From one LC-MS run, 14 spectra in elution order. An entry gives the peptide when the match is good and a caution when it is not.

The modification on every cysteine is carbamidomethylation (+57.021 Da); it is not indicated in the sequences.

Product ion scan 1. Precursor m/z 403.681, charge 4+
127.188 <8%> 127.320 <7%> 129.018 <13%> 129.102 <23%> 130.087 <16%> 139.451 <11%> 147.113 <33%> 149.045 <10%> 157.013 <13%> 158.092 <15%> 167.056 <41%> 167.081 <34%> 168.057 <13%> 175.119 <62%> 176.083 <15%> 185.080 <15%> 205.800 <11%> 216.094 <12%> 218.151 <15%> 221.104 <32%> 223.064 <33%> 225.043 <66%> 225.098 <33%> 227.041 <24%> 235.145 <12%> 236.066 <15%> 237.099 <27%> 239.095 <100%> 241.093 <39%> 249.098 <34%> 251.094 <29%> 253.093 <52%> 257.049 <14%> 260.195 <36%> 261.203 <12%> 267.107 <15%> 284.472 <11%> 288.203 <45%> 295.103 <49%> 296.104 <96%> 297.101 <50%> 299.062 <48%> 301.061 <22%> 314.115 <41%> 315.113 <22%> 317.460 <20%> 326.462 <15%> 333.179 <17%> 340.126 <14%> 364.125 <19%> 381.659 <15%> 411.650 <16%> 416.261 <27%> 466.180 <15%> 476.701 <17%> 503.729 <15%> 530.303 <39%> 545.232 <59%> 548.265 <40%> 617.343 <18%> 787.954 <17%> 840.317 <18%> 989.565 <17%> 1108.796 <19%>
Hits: {"EHDHSHDHSNQLR": "secure, 99%"}
Matched intensity: 16%
Annotated peaks:
y1	175.119
y2	288.203
y4	530.303
b2-H2O	249.098
b4-H2O 2+	251.094
y3	416.261
b3-H2O	364.125
y1-NH3	158.092
b2	267.107

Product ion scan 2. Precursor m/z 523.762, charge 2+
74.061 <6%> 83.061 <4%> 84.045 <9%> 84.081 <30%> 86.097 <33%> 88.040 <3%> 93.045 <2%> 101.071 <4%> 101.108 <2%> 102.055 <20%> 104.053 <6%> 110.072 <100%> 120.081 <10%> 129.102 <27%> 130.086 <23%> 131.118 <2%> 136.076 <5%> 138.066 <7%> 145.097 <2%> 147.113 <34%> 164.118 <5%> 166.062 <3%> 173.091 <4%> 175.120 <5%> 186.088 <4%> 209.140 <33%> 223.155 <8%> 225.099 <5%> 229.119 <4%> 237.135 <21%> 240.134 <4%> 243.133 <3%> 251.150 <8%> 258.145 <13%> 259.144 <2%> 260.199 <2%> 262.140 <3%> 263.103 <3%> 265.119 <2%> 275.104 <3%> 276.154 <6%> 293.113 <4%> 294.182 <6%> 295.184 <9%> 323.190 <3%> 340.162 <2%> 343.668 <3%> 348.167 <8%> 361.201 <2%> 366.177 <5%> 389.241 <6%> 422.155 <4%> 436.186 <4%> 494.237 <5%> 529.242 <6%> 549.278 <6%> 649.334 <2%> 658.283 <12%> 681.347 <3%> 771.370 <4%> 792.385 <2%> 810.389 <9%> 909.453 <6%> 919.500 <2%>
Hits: {"HVEYELEK": "secure, 99%"}
Matched intensity: 75%
Annotated peaks:
immonium H	110.072
y1	147.113
immonium L/I	86.097
a2	209.140
immonium K-NH3	84.081
y1-H2O	129.102
y1-NH3	130.086
b2	237.135
immonium E	102.055
y2-H2O	258.145
b5	658.283
immonium E-H2O	84.045
y6	810.389
b3-H2O	348.167
y2	276.154
y7	909.453
y3	389.241
b4	529.242
b3	366.177
immonium Y	136.076
b6	771.370
int. EY	293.113
int. VE	229.119
int. EYE	422.155
int. EL	243.133
y5	681.347
int. EY-H2O	275.104
immonium K	101.108
int. EY-CO	265.119
y6-H2O	792.385

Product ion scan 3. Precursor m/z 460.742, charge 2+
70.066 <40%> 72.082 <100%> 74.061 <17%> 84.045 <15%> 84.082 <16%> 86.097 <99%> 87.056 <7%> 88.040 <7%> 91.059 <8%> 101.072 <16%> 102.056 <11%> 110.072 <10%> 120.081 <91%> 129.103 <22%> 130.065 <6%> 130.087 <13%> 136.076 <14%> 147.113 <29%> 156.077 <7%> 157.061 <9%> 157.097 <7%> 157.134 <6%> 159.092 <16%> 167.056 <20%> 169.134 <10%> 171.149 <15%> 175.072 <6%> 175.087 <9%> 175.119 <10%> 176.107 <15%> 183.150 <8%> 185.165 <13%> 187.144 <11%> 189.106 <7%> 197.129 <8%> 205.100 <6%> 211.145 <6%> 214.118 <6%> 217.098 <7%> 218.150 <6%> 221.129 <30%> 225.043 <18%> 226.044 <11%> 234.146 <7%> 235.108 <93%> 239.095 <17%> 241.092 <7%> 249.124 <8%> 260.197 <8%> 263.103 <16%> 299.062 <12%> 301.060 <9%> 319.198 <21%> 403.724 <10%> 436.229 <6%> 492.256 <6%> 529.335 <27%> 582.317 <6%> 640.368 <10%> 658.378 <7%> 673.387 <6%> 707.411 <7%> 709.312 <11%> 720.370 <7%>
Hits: {"DFEPITAK": "secure, 98%"}
Matched intensity: 51%
Annotated peaks:
immonium L/I	86.097
a2	235.108
immonium F	120.081
immonium P	70.066
y1	147.113
y5	529.335
y1-H2O	129.103
y3	319.198
immonium T	74.061
b2	263.103
immonium K-NH3	84.082
immonium E-H2O	84.045
y1-NH3	130.087
immonium E	102.056
y6-H2O	640.368
int. PI-CO	183.150
a1	88.040
y6	658.378
int. PI	211.145
y2	218.150

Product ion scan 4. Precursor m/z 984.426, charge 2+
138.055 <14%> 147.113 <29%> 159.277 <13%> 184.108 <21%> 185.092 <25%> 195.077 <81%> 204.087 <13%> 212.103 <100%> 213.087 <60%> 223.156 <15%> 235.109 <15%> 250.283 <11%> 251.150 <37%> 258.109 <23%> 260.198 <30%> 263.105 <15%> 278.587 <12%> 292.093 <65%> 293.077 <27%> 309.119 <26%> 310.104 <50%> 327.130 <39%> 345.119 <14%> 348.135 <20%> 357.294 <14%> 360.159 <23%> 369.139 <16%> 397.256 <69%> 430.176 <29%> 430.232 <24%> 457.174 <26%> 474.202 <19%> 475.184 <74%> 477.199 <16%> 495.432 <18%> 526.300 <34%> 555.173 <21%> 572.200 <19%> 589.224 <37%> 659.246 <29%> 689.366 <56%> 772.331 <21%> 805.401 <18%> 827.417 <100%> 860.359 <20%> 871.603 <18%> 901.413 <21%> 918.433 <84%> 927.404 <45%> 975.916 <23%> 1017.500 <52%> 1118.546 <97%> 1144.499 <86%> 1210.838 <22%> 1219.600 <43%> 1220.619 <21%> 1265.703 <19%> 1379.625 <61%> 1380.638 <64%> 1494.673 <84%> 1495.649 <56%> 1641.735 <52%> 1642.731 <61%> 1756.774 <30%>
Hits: {"NPDFDCTTVNDYEHIK": "secure, 99%"}
Matched intensity: 67%
Annotated peaks:
b2	212.103
y9	1118.546
y7	918.433
y12	1494.673
b2-NH3	195.077
int. PDFD	475.184
y3	397.256
y11 M+1	1380.638
y13 M+1	1642.731
y11	1379.625
int. PD	213.087
y5	689.366
y13	1641.735
y8	1017.500
b3-NH3	310.104
y15 2+	927.404
y10	1219.600
b3	327.130
b5	589.224
int. HI	251.150
y4	526.300
y2	260.198
y1	147.113
b3-H2O	309.119
b4-NH3	457.174
int. PD-CO	185.092
precursor-NH3 2+	975.916
int. PDF	360.159
y7-NH3	901.413
a2	184.108
b5-NH3	572.200
b4	474.202
int. HI-CO	223.156
int. DF-CO	235.109
int. DF	263.105

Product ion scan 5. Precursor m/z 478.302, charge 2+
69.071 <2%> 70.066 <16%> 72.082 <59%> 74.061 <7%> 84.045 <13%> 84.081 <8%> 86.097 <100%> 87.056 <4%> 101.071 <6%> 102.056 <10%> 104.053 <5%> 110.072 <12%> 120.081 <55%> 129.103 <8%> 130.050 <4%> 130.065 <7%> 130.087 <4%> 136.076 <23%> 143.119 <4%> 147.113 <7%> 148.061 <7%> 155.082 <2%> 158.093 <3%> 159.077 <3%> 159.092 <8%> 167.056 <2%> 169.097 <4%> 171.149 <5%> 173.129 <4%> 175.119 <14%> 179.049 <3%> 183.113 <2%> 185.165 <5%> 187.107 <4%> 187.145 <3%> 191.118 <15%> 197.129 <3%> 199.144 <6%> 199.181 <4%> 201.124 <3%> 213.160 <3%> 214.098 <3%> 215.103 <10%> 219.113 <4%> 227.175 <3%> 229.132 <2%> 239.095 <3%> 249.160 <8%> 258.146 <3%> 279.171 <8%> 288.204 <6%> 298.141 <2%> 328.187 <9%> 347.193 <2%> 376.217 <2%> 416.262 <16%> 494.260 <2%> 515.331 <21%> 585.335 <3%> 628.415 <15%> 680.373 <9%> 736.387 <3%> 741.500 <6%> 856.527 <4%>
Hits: {"VDILVGIAR": "secure, 99%"}
Matched intensity: 46%
Annotated peaks:
immonium L/I	86.097
immonium V	72.082
y5	515.331
y4	416.262
y6	628.415
y1	175.119
b2	215.103
b3	328.187
y7	741.500
int. LV-CO	185.165
a2	187.107
int. IL-CO	199.181
y8	856.527
int. IL	227.175
y1-NH3	158.093
int. LV	213.160
y2-NH3	229.132

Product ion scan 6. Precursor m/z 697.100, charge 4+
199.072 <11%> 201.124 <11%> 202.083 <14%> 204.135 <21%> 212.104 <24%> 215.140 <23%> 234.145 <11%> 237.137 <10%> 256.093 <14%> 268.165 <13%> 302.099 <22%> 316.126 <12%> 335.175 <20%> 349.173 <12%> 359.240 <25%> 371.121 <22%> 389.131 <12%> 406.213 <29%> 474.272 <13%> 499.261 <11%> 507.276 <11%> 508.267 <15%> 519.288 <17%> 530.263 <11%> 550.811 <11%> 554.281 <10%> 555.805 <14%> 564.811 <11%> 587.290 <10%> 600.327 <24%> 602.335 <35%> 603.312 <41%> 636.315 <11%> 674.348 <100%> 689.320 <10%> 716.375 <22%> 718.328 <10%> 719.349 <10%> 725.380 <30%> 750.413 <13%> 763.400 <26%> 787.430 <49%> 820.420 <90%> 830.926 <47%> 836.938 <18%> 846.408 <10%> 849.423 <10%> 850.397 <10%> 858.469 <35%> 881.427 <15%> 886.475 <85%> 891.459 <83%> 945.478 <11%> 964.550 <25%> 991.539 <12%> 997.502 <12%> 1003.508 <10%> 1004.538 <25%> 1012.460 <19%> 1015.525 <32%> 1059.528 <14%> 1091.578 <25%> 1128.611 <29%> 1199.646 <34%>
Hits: {"GSEGNVHVTMLPNPSHLEAVNPVAMGK": "secure, 99%"}
Matched intensity: 34%
Annotated peaks:
y9	886.475
y16 2+	830.926
y6	602.335
y10	1015.525
y14 2+	725.380
y11	1128.611
y4	406.213
y7	716.375
y2	204.135
y3	335.175
b10	1012.460
b9	881.427
y10 2+	508.267
b3-H2O	256.093
y11-H2O 2+	555.805
int. PVA	268.165
y10-H2O	997.502
y11 2+	564.811
y10-H2O 2+	499.261
y19 2+	1003.508
y16 3+	554.281

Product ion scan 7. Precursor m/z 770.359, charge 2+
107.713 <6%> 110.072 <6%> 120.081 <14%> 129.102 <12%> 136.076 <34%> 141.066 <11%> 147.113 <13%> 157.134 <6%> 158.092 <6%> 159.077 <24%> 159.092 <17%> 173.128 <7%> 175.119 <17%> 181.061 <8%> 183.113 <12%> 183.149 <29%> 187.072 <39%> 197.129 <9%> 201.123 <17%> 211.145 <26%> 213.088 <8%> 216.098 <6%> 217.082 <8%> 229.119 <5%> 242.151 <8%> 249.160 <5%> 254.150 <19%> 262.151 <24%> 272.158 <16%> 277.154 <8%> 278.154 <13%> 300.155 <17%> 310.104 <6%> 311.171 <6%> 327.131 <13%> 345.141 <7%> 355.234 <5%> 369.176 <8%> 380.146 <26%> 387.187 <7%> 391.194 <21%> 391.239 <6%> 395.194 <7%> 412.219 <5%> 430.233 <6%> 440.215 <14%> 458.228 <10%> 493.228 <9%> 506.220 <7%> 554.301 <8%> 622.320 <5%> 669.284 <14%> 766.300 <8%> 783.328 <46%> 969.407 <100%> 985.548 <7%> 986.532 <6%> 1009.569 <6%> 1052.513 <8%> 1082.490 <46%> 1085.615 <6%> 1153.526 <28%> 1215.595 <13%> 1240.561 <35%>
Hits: {"GELSALWNYDESR": "secure, 99%"}
Matched intensity: 62%
Annotated peaks:
y7	969.407
y6	783.328
y8	1082.490
b2	187.072
y10	1240.561
immonium Y	136.076
y9	1153.526
y2	262.151
a2	159.077
y3	391.194
int. LS	201.123
b3	300.155
y1	175.119
immonium W	159.092
a3	272.158
b5-H2O	440.215
y5	669.284
int. LS-H2O	183.113
b5	458.228
y6-NH3	766.300
int. ES	217.082
b4-H2O	369.176
int. LS-CO	173.128
y4	506.220
b4	387.187
a5	430.233
y1-NH3	158.092

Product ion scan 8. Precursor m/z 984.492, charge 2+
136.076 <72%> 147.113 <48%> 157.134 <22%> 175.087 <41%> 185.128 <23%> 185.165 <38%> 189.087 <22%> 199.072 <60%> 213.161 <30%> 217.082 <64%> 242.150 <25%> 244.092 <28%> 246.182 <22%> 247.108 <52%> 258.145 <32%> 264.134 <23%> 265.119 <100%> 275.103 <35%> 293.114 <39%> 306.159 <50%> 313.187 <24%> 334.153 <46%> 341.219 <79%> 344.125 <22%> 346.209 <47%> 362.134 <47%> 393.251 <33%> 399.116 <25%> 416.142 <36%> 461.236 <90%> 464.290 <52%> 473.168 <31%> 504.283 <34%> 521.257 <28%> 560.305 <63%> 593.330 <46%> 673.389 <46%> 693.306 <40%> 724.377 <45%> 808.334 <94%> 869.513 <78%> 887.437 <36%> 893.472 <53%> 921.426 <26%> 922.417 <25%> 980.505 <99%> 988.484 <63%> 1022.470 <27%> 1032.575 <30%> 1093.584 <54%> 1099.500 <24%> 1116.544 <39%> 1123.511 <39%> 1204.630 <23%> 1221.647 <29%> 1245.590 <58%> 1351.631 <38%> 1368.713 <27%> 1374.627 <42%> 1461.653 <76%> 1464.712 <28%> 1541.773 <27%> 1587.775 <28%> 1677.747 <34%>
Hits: {"LAQDGDFQLSGYIVDAQK": "secure, 99%"}
Matched intensity: 29%
Annotated peaks:
y9	980.505
y4	461.236
immonium Y	136.076
y5	560.305
y10	1093.584
y8	893.472
y1	147.113
y3	346.209
y6	673.389
int. QDGD	416.142
y2-NH3	258.145
y11	1221.647
y12	1368.713
b3	313.187
y11-NH3	1204.630
b2	185.128
a2	157.134
Probable second peptide in the scan: EYSESEEQTYMEAFVK (2+), giving y2 246.182, b2 293.114, y3 393.251, y4 464.290, y5 593.330, y7 887.437, y8 988.484, y9 1116.544, y10 1245.590, y11 1374.627, y12 1461.653

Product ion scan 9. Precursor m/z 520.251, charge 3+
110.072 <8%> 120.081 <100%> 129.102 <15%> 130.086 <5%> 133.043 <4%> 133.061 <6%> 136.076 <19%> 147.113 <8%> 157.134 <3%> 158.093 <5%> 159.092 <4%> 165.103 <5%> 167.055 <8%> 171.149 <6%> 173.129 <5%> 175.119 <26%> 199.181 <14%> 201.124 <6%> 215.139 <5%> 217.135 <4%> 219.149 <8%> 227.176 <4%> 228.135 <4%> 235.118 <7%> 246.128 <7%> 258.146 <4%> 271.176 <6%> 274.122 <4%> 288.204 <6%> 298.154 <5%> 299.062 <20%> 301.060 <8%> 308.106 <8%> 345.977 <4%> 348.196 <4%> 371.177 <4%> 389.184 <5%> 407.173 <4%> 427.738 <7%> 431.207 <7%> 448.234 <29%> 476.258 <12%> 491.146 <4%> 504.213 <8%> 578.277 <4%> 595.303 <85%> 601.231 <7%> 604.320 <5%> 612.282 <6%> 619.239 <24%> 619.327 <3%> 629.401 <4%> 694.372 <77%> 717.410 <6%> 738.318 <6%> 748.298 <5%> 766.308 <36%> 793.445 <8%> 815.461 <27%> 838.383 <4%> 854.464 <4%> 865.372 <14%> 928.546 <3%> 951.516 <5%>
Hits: {"KMEDDFVVFCIR": "secure, 99%"}
Matched intensity: 65%
Annotated peaks:
immonium F	120.081
y4	595.303
y5	694.372
b6	766.308
y3	448.234
y1	175.119
b5	619.239
b7	865.372
b4	504.213
y6	793.445
int. FC	308.106
int. CI-CO	246.128
y3-NH3	431.207
b5-H2O	601.231
y2	288.204
y2-NH3	271.176
a6	738.318
y4 2+	298.154
b6-H2O	748.298
b3	389.184
y1-NH3	158.093
immonium C(cam)	133.043
int. MEDD	491.146
int. CI	274.122
int. VFC	407.173
y4-NH3	578.277
b3-H2O	371.177

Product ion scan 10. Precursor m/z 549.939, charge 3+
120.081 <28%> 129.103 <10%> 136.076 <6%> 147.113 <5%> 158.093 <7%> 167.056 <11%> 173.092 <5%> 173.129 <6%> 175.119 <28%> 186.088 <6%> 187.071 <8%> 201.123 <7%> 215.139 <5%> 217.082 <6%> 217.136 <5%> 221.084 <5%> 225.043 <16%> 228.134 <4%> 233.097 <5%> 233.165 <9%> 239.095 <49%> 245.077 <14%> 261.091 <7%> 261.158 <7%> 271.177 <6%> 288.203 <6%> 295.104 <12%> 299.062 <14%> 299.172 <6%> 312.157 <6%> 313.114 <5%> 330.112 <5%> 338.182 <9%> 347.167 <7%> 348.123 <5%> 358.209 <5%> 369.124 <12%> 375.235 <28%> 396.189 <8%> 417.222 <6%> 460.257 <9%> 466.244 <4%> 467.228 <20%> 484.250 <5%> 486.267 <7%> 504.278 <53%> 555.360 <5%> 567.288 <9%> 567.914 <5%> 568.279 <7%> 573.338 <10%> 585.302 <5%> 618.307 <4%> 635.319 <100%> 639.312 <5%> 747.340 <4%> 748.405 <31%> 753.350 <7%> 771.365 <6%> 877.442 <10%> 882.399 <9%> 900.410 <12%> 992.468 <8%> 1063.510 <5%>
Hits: {"QGLNATADEIMESIR": "secure, 99%"}
Matched intensity: 65%
Annotated peaks:
y5	635.319
y4	504.278
y6	748.405
y3	375.235
y1	175.119
b5-NH3	467.228
int. DE	245.077
b9	900.410
y7	877.442
b9-H2O	882.399
b6-H2O	567.288
y8	992.468
b4-NH3	396.189
int. AD	187.071
b8-H2O	753.350
y4-H2O	486.267
b6-NH3	568.279
int. SI	201.123
int. ME	261.091
a2	158.093
b8	771.365
a3	271.177
b2	186.088
b3	299.172
int. SI-CO	173.129
int. ES	217.082
y2	288.203
b5	484.250
y9	1063.510
int. ME-CO	233.097
b6	585.302
int. MES-H2O	330.112
b7-NH3	639.312
int. MES	348.123
int. AT	173.092
y3-NH3	358.209
b5-H2O	466.244
y11 2+	618.307
int. LN	228.134

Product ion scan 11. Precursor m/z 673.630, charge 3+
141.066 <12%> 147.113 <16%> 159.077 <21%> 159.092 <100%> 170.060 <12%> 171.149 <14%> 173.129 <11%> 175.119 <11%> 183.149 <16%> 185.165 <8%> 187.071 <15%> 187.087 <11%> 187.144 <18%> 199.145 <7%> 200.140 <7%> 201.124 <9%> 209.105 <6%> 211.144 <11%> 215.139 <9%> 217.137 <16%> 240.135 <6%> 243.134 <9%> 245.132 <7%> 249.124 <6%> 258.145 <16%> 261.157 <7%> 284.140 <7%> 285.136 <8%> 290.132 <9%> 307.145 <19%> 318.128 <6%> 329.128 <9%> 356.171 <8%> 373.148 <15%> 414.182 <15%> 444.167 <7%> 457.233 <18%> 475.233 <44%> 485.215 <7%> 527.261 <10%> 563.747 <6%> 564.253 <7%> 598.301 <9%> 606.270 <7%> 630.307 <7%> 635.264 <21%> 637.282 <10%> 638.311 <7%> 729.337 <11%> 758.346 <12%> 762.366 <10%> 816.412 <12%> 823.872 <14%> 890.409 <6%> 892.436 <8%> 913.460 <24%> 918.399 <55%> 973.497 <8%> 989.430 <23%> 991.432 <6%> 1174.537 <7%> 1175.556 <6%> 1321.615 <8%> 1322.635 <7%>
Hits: {"GEWMIEFHAPWCPACK": "secure, 99%"}
Matched intensity: 57%
Annotated peaks:
immonium W	159.092
y7	918.399
y4	475.233
y8	989.430
y5	635.264
a2	159.077
y2	307.145
int. MI-CO	217.137
y1	147.113
b3	373.148
b2	187.071
y13 2+	823.872
y12 2+	758.346
y10 2+	637.282
int. IEFH	527.261
int. WM-CO	290.132
int. IE	243.134
int. CPA	329.128
int. FH	285.136
int. FHA	356.171
int. EFHA	485.215
int. MI	245.132
int. PWC	444.167
y9 2+ M+1	564.253
int. PW	284.140
int. HA	209.105
int. WM	318.128
y9 2+	563.747
Probable second peptide in the scan: TIGTGVFTDVLPPLTNDEK (3+), giving b2 215.139, y5 606.270, y7 816.412, b9 892.436, y8 913.460

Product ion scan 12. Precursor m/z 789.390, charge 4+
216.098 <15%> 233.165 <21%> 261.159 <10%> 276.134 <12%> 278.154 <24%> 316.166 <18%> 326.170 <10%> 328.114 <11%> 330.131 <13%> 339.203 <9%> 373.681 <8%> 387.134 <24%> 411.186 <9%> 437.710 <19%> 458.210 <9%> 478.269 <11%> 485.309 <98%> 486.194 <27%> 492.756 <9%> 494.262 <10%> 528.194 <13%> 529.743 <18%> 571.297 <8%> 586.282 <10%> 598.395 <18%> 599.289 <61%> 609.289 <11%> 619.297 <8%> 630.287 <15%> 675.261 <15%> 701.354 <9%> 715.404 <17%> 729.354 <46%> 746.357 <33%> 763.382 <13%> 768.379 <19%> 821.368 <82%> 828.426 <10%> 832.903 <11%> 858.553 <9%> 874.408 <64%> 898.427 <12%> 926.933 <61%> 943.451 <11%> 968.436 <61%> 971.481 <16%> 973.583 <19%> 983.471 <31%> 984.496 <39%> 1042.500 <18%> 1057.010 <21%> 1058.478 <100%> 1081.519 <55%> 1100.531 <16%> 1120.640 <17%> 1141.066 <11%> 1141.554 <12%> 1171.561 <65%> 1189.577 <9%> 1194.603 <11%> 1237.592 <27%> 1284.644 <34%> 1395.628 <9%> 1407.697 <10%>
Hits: {"CPEVLFQPAFIGMEGAGIHETTYQSIMK": "probable, 90%"}
Matched intensity: 46%
Annotated peaks:
b10-H2O	1171.561
b7	874.408
b5	599.289
y17 2+	926.933
b11-H2O	1284.644
b6	746.357
y18 2+	983.471
y10	1237.592
b4	486.194
y2	278.154
b3	387.134
int. LF-CO	233.165
y19 2+	1057.010
y14 2+	768.379
b9	1042.500
int. PAF	316.166
b8	971.481
y9	1100.531
int. QS	216.098
y16 2+	898.427
int. FQ	276.134
y15 2+	832.903
y4	478.269
y21 2+	1141.066
int. LF	261.159
int. PEV	326.170
y12	1407.697
b10	1189.577
a4	458.210
y10 2+	619.297
Probable second peptide in the scan: DRETGAVVDDLIIFPDDAEFK (3+), giving y4 494.262, y5 609.289, b6 630.287, b7 729.354, y7 821.368, b8 828.426, b9 943.451, y8 968.436, b10 1058.478, y9 1081.519, y10 1194.603

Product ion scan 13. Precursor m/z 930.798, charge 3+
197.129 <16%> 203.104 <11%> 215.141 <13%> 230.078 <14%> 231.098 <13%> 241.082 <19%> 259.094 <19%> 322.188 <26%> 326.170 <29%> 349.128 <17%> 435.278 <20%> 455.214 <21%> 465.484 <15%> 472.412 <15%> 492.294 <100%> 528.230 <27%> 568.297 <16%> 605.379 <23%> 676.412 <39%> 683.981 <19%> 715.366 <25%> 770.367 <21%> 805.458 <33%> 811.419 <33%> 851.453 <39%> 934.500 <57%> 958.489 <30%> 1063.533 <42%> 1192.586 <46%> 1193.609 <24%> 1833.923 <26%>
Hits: {"SGVPVEELFPTAEEIEEEEAIGLFR": "probable, 90%"}
Matched intensity: 67%
Annotated peaks:
y4	492.294
y8	934.500
y10	1192.586
y6	676.412
y7	805.458
b8	811.419
b9	958.489
int. PVE	326.170
int. PTAEE	528.230
y2	322.188
int. PVEELF	715.366
y5	605.379
int. PVEE	455.214
int. EE	259.094
int. EE-H2O	241.082
int. PVEEL	568.297
int. VP	197.129
int. EE-CO	231.098

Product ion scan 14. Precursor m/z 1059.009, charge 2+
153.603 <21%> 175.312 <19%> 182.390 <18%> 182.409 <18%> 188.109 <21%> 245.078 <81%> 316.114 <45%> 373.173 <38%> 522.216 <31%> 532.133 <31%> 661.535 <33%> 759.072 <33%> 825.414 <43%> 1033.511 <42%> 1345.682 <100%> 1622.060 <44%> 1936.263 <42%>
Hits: {"DEIDEAVAQLSEWLQQDK": "uncertain, 60%"}
Annotated peaks:
y11	1345.682
b2	245.078
int. DEA	316.114
y8	1033.511
y3-NH3	373.173

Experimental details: Digest: trypsin. The experiment used HCD for fragmentation.